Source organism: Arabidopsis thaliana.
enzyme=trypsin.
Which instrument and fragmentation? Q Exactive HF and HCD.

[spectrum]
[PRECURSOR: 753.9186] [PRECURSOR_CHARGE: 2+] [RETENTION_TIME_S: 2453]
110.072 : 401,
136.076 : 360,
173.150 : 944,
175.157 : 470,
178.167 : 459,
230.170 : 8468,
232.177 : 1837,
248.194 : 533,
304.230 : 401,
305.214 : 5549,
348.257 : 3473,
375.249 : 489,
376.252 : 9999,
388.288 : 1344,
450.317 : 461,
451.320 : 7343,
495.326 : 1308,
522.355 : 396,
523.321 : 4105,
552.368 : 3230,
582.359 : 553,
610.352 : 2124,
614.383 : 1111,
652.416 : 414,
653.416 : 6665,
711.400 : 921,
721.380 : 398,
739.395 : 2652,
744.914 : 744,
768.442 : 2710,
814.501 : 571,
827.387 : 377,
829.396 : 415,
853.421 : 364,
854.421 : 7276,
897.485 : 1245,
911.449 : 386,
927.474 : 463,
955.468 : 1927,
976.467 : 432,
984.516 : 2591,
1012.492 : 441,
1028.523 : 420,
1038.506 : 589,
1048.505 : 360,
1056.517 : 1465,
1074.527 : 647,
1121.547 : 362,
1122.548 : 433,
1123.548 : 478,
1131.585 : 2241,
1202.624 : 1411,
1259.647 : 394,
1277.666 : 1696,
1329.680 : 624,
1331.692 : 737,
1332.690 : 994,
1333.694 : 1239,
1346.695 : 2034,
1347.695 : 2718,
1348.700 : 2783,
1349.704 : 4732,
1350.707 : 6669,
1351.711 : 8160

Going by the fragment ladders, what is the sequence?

The precursor appears at m/z 753.9186 with charge 2+; its neutral mass is 1505.823 Da.

Start at 19.018 (water plus a proton) and follow the y series from the C-terminus:
y1 451.320: +432.302 = K(+304.21)
y2 552.368: +101.048 = T
y3 653.416: +101.048 = T
y4 768.442: +115.026 = D
y5 897.485: +129.043 = E
y6 984.516: +87.031 = S
y7 1131.585: +147.069 = F
From the last y ion to the whole peptide (MH+): 375.24 = A with the terminal +304.21

Here is the b series, read from the N-terminus and starting from a proton (1.007):
b1 376.252: +375.245 = A with the terminal +304.21
b2 523.321: +147.069 = F
b3 610.352: +87.031 = S
b4 739.395: +129.043 = E
b5 854.421: +115.026 = D
b6 955.468: +101.047 = T
b7 1056.517: +101.049 = T
Spacing between the final b ion and MH+ minus water: 432.30 = K(+304.21)

Sequence matched: [TMTpro]-AFSEDTTK[TMTpro] (theoretical mass 1505.822 Da).

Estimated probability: 99%
Fragment assignments: tag ion = 305.214; a1 = 348.257; b1 = 376.252; y1 = 451.320; a2 = 495.326; b2 = 523.321; y2 = 552.368; a3 = 582.359; b3 = 610.352; y3 = 653.416; a4 = 711.400; b4-H2O = 721.380; b4 = 739.395; prec-H2O²⁺ = 744.914; y4 = 768.442; b5 = 854.421; y5 = 897.485; a6 = 927.474; b6 = 955.468; y6 = 984.516; a7 = 1028.523; b7-H2O = 1038.506; b7 = 1056.517; y7 = 1131.585